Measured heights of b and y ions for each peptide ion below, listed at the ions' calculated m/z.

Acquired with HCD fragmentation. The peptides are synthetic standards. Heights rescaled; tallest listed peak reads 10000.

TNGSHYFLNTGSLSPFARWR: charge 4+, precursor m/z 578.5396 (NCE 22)
216.10, 1848 b2+
404.17, 300 b7++
416.73, 323 y6++
426.56, 389 y11+++
460.25, 1307 y7++
464.58, 351 y12+++
516.79, 1041 y8++
517.30, 558 y3+
517.74, 1024 b9++
551.29, 1171 y14+++
568.26, 1450 b10++
588.82, 10000 y10++
639.34, 4690 y11++
680.35, 374 y17+++
696.36, 4360 y12++
699.35, 2471 y18+++
752.90, 509 y13++
807.34, 888 b7+
826.44, 486 y14++
919.49, 345 y7+
920.43, 1439 b8+
1034.47, 446 b9+

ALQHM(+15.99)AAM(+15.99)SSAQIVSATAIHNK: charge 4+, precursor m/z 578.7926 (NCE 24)
147.11, 3887 y1+
185.13, 3752 b2+
261.16, 1196 y2+
334.66, 2803 b6++
342.20, 1663 y6++
370.18, 1716 b7++
398.21, 2225 y3+
421.23, 2573 y8++
443.70, 5977 b8++
470.76, 2979 y9++
487.22, 1064 b9++
511.30, 2019 y4+
525.27, 2329 y15+++
572.63, 3643 y17+++
582.34, 4680 y5+
591.34, 1852 y11++
626.85, 2307 y12++
630.28, 6807 b12++
667.33, 1667 y19+++
668.32, 3196 b6+
670.37, 3567 y13++
683.38, 2600 y6+
686.82, 2255 b13++
710.01, 1471 y20+++
713.89, 10000 y14++
739.36, 4929 b7+
754.42, 2683 y7+
787.40, 9556 y15++
841.45, 8535 y8+
940.52, 4963 y9+

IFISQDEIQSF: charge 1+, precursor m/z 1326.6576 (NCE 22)
261.16, 323 b2+
374.24, 300 b3+
381.18, 434 y3+
461.28, 181 b4+
494.26, 256 y4+
589.33, 903 b5+
623.30, 170 y5+
704.36, 1631 b6+
738.33, 397 y6+
833.40, 7588 b7+
866.39, 834 y7+
946.49, 10000 b8+
953.42, 2231 y8+
1066.51, 1031 y9+
1074.55, 7671 b9+
1161.58, 4553 b10+

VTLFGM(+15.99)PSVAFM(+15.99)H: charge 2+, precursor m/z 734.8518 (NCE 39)
156.08, 10000 y1+
201.12, 4077 b2+
303.11, 4197 y2+
314.21, 322 b3+
402.69, 449 y7++
450.18, 2859 y3+
461.28, 81 b4+
518.30, 169 b5+
521.22, 3186 y4+
620.29, 934 y5+
707.32, 637 y6+
804.37, 3225 y7+
1008.43, 310 y9+
1155.50, 89 y10+

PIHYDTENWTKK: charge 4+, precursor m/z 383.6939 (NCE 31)
126.09, 53 y3+++
147.11, 4907 y1+
174.61, 2192 b3++
188.63, 425 y3++
211.14, 558 b2+
256.14, 447 b4++
275.21, 4534 y2+
281.67, 861 y4++
313.65, 8750 b5++
338.69, 669 y5++
341.17, 926 y8+++
348.20, 9678 b3+
364.17, 2764 b6++
376.26, 10000 y3+
403.21, 391 y6++
428.70, 1722 b7++
441.21, 1002 y10+++
453.74, 1960 y7++
462.55, 274 b11+++
478.91, 451 y11+++
485.72, 694 b8++
511.25, 2278 y8++
511.27, 2278 b4+
562.33, 3411 y4+
592.78, 469 y9++
626.29, 3157 b5+
661.31, 556 y10++
676.38, 2537 y5+
693.33, 165 b11++
727.34, 1915 b6+
805.42, 1312 y6+
856.38, 1619 b7+
906.47, 448 y7+
970.43, 469 b8+
1021.49, 431 y8+

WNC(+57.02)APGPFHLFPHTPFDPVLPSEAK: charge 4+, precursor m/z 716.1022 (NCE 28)
147.11, 1709 y1+
218.15, 2761 y2+
266.14, 690 y5++
301.13, 3894 b2+
420.74, 3577 y8++
461.16, 1511 b3+
531.28, 6758 y5+
532.20, 1006 b4+
534.23, 660 b9++
554.93, 707 b14+++
600.32, 7139 y11++
644.36, 2590 y6+
644.67, 457 y17+++
650.84, 1938 y12++
674.64, 1885 b17+++
719.37, 692 y13++
743.43, 741 y7+
777.40, 5195 y21+++
801.08, 2339 y22+++
831.89, 2040 b14++
840.48, 10000 y8+
854.43, 3262 y23+++
892.44, 2708 y24+++
955.51, 1842 y9+
966.50, 948 y17++
1011.46, 827 b17++
1165.60, 1682 y21++
1199.63, 2834 y11+